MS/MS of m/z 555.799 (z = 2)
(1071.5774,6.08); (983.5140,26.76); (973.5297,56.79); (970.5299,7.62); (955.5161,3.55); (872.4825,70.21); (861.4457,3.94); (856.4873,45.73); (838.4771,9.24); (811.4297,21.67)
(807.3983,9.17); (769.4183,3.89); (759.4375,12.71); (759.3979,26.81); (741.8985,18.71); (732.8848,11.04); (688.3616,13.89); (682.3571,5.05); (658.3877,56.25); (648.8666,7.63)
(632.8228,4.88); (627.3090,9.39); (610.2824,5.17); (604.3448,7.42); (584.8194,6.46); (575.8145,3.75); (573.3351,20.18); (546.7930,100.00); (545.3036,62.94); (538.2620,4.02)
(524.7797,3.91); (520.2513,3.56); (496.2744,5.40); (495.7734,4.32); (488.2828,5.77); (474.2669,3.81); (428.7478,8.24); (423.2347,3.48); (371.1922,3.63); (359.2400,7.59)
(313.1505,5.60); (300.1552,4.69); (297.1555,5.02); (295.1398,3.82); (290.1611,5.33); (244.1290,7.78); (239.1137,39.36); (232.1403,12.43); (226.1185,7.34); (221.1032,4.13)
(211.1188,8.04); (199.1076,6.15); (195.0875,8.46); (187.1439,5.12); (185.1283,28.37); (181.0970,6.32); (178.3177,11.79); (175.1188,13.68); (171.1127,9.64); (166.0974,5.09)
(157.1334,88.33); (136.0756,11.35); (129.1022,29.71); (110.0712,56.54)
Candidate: HTLADVIEGR (confidence 0.99)
PTMs: none | Intensity explained: 53% | Cleavages seen: 8 of 9 | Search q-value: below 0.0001 | Precursor neutral mass: 1109.583 Da
Matched peaks:
(1071.5774,6.08) ?; (983.5140,26.76) ?; (973.5297,56.79) y9; (970.5299,7.62) ?; (955.5161,3.55) y9-H2O; (872.4825,70.21) y8; (861.4457,3.94) b8-H2O; (856.4873,45.73) ?; (838.4771,9.24) ?; (811.4297,21.67) ?
(807.3983,9.17) ?; (769.4183,3.89) ?; (759.4375,12.71) ?; (759.3979,26.81) y7; (741.8985,18.71) ?; (732.8848,11.04) ?; (688.3616,13.89) y6; (682.3571,5.05) ?; (658.3877,56.25) ?; (648.8666,7.63) ?
(632.8228,4.88) ?; (627.3090,9.39) ?; (610.2824,5.17) ?; (604.3448,7.42) ?; (584.8194,6.46) ?; (575.8145,3.75) ?; (573.3351,20.18) y5; (546.7930,100.00) parent-H2O 2+; (545.3036,62.94) ?; (538.2620,4.02) b5
(524.7797,3.91) ?; (520.2513,3.56) b5-H2O; (496.2744,5.40) ?; (495.7734,4.32) ?; (488.2828,5.77) ?; (474.2669,3.81) y4; (428.7478,8.24) ?; (423.2347,3.48) b4; (371.1922,3.63) ?; (359.2400,7.59) ?
(313.1505,5.60) ?; (300.1552,4.69) internal LAD; (297.1555,5.02) ?; (295.1398,3.82) ?; (290.1611,5.33) ?; (244.1290,7.78) ?; (239.1137,39.36) b2; (232.1403,12.43) y2; (226.1185,7.34) ?; (221.1032,4.13) b2-H2O
(211.1188,8.04) a2; (199.1076,6.15) ?; (195.0875,8.46) ?; (187.1439,5.12) ?; (185.1283,28.37) internal LA; (181.0970,6.32) ?; (178.3177,11.79) ?; (175.1188,13.68) y1; (171.1127,9.64) ?; (166.0974,5.09) ?
(157.1334,88.33) internal LA-CO; (136.0756,11.35) ?; (129.1022,29.71) ?; (110.0712,56.54) immonium H

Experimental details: Sample conditions: organism: Homo sapiens; method: Orbitrap Fusion Lumos, trypsin digest, EThcD. The protease here was trypsin. Frag. method: HCD.